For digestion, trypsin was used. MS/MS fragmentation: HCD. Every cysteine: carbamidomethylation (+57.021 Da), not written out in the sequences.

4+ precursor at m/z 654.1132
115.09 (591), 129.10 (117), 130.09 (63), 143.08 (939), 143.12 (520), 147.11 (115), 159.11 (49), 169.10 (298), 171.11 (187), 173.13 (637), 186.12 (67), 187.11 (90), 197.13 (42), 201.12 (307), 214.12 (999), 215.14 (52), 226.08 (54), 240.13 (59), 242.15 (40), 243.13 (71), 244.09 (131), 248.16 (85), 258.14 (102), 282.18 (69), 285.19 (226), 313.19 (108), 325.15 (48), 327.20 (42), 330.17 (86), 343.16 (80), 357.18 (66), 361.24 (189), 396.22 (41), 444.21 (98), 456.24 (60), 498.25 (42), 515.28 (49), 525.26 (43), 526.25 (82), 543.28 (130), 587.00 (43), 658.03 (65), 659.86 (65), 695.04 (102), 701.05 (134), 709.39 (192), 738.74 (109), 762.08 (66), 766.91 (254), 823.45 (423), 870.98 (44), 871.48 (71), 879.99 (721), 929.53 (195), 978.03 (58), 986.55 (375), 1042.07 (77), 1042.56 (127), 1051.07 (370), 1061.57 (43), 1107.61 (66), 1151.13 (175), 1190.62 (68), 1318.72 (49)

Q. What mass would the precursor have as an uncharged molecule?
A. 2612.424 Da, i.e. (m/z − 1.00728) × 4.

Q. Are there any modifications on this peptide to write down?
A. Negative.

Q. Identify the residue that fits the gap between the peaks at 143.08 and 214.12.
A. Between the peaks lies a gap of 71.04, matching alanine (A), for which the residue mass is 71.04.

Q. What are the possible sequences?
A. AAAVSLENVLLDVKELQRGMDLTK, very strong

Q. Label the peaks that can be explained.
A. b3 (214.12) | b2 (143.08) | y15²⁺ (879.99) | int(SL-CO) (173.13) | a2 (115.09) | int(AV-CO) (143.12) | y14²⁺ (823.45) | y17²⁺ (986.55) | y18²⁺ (1051.07) | int(SL) (201.12) | int(VS-H2O) (169.10) | y13²⁺ (766.91) | a4 (285.19) | y16²⁺ (929.53) | y12²⁺ (709.39) | y3 (361.24) | int(AV) (171.11) | y20²⁺ (1151.13) | y18³⁺ (701.05) | int(EN) (244.09) | y18-NH3²⁺ (1042.56) | y1-H2O (129.10) | y1 (147.11) | y19³⁺ (738.74) | b4 (313.19) | int(KE) (258.14) | int(SLEN) (444.21) | int(VS) (187.11) | int(SLE) (330.17) | y2 (248.16) | int(ENV) (343.16) | y18-H2O²⁺ (1042.07) | y15-NH3²⁺ (871.48) | int(LE) (243.13) | y10 (1190.62) | a3 (186.12) | int(LEN) (357.18) | y19²⁺ (1107.61) | y17³⁺ (658.03) | y11²⁺ (659.86) | y1-NH3 (130.09) | int(LENV) (456.24) | int(KE-H2O) (240.13) | y17-NH3²⁺ (978.03) | int(EN-H2O) (226.08) | int(LT) (215.14) | int(VS-CO) (159.11) | y11 (1318.72) | int(ENV-H2O) (325.15) | y9 (1061.57) | y15³⁺ (587.00) | int(LT-H2O) (197.13) | int(NVL) (327.20) | int(LQ) (242.15)

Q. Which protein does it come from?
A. Formin-like protein 2 (FMNL2, Q96PY5), residues 891 to 914.

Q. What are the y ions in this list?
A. y1, y2, y3, y9, y10, y11, y12, y13, y14, y15, y16, y17, y18, y19 and y20.

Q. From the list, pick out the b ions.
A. b2, b3 and b4.

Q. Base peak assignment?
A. The identity of the m/z 214.12 peak is b3: the first 3 residues (AAA), charge 1+.